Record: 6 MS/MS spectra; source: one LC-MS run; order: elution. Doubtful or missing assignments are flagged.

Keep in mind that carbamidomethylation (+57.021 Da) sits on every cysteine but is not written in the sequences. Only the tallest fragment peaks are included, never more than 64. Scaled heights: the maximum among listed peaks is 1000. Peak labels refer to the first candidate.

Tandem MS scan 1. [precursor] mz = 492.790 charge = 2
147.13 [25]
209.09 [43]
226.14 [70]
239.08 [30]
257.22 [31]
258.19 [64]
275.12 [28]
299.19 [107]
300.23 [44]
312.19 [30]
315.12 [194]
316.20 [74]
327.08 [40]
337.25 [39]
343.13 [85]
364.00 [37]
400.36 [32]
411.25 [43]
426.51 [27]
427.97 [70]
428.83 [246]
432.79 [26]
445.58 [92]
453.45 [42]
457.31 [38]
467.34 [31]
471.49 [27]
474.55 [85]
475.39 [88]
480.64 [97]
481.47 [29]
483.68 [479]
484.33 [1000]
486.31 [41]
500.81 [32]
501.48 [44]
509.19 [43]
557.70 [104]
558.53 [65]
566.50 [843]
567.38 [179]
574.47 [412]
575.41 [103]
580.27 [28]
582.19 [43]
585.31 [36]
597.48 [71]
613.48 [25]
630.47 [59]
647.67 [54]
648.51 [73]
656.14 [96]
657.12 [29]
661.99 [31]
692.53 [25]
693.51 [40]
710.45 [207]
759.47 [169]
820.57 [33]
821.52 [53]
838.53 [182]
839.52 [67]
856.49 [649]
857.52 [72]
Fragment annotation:
ion	m/z
y_1 +K	147.13
y_2 +Q	275.12
y_4 +LI	501.48
y_5 +E	630.47
y_6 +E	759.47
y_7 +P	856.49
y_7 2+	428.83
b_2 +KP	226.14
b_5 +EEL	597.48
b_5 2+	299.19
b_6 +I	710.45
b_7 +Q	838.53
y_2-H2O	257.22
y_2-NH3	258.19
y_5-NH3	613.48
b_2-NH3	209.09
b_3-H2O	337.25
b_4-NH3	467.34
b_5-NH3	580.27
b_6-H2O	692.53
b_6-NH3	693.51
b_7-H2O	820.57
b_7-NH3	821.52
p-H2O 2+	483.68
y_7 iso1	857.52
Peptide: KPEELIQK
Conf.: 0.99
Intensity explained: 39%

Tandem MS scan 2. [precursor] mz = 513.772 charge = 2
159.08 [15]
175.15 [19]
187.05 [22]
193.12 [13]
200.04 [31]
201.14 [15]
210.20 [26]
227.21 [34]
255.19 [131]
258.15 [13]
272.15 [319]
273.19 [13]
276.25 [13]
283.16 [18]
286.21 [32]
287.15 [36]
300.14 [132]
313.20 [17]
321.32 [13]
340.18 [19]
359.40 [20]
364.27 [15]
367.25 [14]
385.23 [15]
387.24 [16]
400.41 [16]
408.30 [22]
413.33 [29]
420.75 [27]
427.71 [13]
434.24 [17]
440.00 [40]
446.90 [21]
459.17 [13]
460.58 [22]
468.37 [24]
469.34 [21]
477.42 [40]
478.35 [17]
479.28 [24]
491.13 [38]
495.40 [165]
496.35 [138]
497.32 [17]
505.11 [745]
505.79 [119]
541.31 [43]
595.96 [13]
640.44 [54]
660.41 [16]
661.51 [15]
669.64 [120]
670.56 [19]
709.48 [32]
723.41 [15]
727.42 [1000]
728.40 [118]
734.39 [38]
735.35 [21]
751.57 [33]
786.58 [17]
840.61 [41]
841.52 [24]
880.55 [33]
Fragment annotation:
ion	m/z
y_3 +HEK	413.33
y_4 +Q	541.31
y_5 +V	640.44
y_6 +S	727.42
y_7 +I	840.61
b_2 +WI	300.14
b_6	751.57
b_7 +E	880.55
y_6-H2O	709.48
b_4-H2O	468.37
b_6-NH3	734.39
a_2	272.15
p-H2O 2+	505.11
y_6 iso1	728.40
b_6-NH3 iso1	735.35
y_7 iso1	841.52
Peptide: WISVQHEK
Conf.: 0.99
Intensity explained: 63%

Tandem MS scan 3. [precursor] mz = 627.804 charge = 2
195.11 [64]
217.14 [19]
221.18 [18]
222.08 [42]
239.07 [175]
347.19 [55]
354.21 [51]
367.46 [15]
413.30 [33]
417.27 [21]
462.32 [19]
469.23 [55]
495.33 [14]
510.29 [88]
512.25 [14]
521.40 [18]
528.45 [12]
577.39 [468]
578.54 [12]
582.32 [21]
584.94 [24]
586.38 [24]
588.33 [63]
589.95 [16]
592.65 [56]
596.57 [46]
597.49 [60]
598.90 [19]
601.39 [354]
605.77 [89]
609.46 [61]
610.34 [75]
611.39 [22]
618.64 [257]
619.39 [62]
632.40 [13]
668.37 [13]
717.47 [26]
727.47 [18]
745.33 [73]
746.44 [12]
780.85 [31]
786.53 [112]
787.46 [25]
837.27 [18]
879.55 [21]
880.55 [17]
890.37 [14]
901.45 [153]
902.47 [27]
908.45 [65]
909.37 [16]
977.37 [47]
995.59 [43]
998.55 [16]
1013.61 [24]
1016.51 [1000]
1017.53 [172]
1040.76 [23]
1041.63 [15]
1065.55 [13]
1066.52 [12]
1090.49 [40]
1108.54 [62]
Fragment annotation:
ion	m/z
y_3 +SLK	347.19
y_4 +Y	510.29
y_6 +YI	786.53
y_7 +D	901.45
y_8 +D	1016.51
y_9 2+ +H	577.39
b_2 +TH	239.07
b_3 +D	354.21
b_4 +D	469.23
b_6 +YI	745.33
b_7 +Y	908.45
b_8 +S	995.59
b_9 +L	1108.54
b_8-H2O	977.37
b_9-H2O	1090.49
p-H2O 2+	618.64
b_6 iso1	746.44
y_6 iso1	787.46
y_7 iso1	902.47
b_7 iso1	909.37
y_8 iso1	1017.53
Peptide: THDDYIYSLK
Conf.: 0.99
Intensity explained: 66%

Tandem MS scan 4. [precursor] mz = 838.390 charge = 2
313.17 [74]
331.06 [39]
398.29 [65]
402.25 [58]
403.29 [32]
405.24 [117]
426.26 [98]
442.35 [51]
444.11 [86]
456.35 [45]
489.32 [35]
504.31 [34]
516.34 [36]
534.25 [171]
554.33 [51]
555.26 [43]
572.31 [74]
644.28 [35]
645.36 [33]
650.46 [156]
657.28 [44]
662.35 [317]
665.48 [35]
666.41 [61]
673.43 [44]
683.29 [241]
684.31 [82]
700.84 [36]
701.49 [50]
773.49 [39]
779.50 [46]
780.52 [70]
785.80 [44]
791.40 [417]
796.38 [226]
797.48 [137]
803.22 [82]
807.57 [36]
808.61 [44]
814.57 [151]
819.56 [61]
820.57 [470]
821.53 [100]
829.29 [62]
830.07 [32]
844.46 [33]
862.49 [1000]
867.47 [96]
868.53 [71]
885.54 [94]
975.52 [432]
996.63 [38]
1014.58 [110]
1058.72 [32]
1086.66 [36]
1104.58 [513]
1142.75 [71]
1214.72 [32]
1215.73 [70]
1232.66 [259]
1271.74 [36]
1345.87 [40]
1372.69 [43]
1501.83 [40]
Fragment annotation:
ion	m/z
y_3 +TER	405.24
y_4 +E	534.25
y_5 +Q	662.35
y_6 +E	791.40
y_7 +A	862.49
y_8 +I	975.52
y_9 +E	1104.58
y_10 +Q	1232.66
b_3 +ESN	331.06
b_4 +L	444.11
b_5 +Q	572.31
b_6 +E	701.49
b_7 +I	814.57
b_8 +A	885.54
b_9 +E	1014.58
b_11 +QE	1271.74
b_12 +T	1372.69
b_13 +E	1501.83
y_4-H2O	516.34
y_5-H2O	644.28
y_6-H2O	773.49
y_7-H2O	844.46
y_9-H2O	1086.66
y_10-H2O	1214.72
b_3-H2O	313.17
b_4-H2O	426.26
b_5-H2O	554.33
b_6-H2O	683.29
b_7-H2O	796.38
b_8-H2O	867.47
b_9-H2O	996.63
b_7-H2O iso1	797.48
Peptide: ESNLQEIAEQETER
Conf.: 0.99
Intensity explained: 70%

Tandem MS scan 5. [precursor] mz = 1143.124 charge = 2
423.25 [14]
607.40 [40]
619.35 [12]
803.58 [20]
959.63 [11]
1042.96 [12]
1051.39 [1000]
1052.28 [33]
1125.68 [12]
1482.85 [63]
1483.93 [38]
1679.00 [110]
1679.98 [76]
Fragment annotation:
ion	m/z
y_13	1482.85
y_15 +PV	1679.00
y_19 2+	1051.39
b_6	607.40
b_8 +PV	803.58
y_13 iso1	1483.93
y_15 iso1	1679.98
Peptide: LAPPEVPVPQDVAEQVEIQVK
Conf.: 0.60
Other possibilities: something unlisted (prob. 0.40)

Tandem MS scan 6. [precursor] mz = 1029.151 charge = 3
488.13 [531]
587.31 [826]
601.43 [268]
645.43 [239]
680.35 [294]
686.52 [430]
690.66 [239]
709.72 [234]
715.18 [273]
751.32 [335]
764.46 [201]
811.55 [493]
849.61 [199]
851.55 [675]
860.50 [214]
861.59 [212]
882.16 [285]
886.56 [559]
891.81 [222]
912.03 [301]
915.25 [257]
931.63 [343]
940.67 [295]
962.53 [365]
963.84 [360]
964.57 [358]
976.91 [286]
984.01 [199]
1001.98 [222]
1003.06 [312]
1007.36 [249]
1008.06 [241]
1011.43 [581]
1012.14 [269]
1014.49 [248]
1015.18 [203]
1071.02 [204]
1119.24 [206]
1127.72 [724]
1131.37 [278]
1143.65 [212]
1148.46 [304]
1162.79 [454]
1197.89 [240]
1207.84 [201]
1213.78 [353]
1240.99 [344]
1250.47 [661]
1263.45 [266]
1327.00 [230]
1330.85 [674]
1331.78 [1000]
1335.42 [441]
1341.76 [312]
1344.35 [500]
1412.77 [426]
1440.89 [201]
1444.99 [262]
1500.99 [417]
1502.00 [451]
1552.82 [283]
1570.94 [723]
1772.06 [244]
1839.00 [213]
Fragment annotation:
ion	m/z
y_5	587.31
y_6 +V	686.52
y_7 +Y	849.61
y_8 +D	964.57
y_15 2+	912.03
y_16 2+ +T	962.53
y_23 2+	1344.35
b_11	1162.79
b_20 2+	1119.24
b_22 2+ +YV	1250.47
Peptide: EGVIPPTINIQTPDEECDLDYVPDEAR
Conf.: 0.90
Intensity explained: 19%

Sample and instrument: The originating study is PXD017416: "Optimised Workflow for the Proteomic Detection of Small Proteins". Biological source: Bacillus subtilis subsp. subtilis str. 168. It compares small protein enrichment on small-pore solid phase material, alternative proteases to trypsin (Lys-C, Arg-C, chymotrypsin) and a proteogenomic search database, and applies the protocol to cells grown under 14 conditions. The sample: strain: 168 trp+; material: cells; extract: trypsin digest; method: LTQ Orbitrap Elite, CID. Cleavage enzyme: trypsin. Fragmentation by CID. Fragments were measured at unit resolution, so match them within 0.5 m/z.